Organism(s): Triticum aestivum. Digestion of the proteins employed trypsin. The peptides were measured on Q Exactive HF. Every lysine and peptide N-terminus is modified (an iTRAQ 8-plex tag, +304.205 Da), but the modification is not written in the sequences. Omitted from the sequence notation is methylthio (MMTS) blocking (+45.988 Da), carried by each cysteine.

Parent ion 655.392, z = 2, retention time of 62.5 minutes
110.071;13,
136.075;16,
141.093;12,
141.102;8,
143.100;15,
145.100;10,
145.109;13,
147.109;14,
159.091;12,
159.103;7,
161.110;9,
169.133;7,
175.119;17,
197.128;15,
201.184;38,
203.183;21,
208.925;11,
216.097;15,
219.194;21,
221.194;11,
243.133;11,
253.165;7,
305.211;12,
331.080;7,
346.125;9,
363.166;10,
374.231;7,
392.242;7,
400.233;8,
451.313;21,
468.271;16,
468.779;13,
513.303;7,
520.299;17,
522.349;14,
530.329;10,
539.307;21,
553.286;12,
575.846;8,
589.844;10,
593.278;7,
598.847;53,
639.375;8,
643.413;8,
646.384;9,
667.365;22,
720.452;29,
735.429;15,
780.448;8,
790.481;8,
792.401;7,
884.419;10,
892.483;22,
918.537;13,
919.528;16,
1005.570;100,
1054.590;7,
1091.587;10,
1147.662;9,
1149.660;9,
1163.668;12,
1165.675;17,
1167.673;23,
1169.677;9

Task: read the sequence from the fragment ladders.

In neutral form, the 2+ precursor at m/z 655.392 has a mass of 1308.769 Da.

We read the y series from the C-terminus, starting from water plus a proton (19.018):
y? 374.231: +355.213 = a gap, left open
y? 530.329: +156.098 = R
y? 643.413: +113.084 = L/I
y? 790.481: +147.068 = F
y? 918.537: +128.056 = Q
Spacing between the final y ion and MH+: 391.24 = S with the terminal +304.21

For the b series, read from the N-terminus and start from a proton (1.007):
b1 392.242: +391.235 = S with the terminal +304.21
b2 520.299: +128.057 = Q
b3 667.365: +147.066 = F
b4 780.448: +113.083 = L/I

Combined: SQFLR(355.213 Da). These steps give only the mass of each gap. L stands for leucine or isoleucine, which have the same mass.

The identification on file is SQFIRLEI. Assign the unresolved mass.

Gap 355.213 -> LEI (355.211)
Total: 1308.771 Da calculated, 1308.769 Da from the precursor.

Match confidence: 99%
Matched peaks:
y_2-H2O 243.133
tag ion 305.211
y_3 374.231
b_1 392.242
b_5^2 468.779
y_4-NH3 513.303
b_2 520.299
y_4 530.329
b_7^2 589.844
a_3 639.375
y_5 643.413
p-H2O^2 646.384
b_3 667.365
b_4 780.448
y_6 790.481
y_7 918.537
b_5-NH3 919.528